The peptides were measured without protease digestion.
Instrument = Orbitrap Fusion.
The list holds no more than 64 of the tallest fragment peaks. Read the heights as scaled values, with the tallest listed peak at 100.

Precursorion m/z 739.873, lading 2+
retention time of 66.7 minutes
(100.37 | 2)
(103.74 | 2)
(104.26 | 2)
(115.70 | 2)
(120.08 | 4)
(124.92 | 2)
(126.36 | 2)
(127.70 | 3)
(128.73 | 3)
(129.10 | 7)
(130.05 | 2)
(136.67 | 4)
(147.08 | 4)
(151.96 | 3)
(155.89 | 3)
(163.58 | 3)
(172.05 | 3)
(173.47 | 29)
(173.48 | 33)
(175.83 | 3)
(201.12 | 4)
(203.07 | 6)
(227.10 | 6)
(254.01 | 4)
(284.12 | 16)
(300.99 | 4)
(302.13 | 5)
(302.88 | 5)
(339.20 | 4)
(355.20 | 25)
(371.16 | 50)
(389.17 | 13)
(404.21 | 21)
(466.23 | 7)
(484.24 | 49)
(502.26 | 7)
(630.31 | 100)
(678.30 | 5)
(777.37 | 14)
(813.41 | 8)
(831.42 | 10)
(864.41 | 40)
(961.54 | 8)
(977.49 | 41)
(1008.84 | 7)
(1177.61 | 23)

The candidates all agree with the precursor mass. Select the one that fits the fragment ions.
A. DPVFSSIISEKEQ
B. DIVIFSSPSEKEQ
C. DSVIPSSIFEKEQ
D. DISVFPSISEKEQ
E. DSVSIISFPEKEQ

E

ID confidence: confident
Peak labels: y5 (630.31) | b4-18 (371.16) | b5-18 (484.24) | y8 (977.49) | y7 (864.41) | int. PEK (355.20) | y10 (1177.61) | y3 (404.21) | b3-18 (284.12) | y6 (777.37) | b4 (389.17) | b8-18 (831.42) | b5 (502.26) | int. PE (227.10) | b2 (203.07) | b3 (302.13) | y1 (147.08) | imm F (120.08) | int. SI (201.12) | y1-17 (130.05)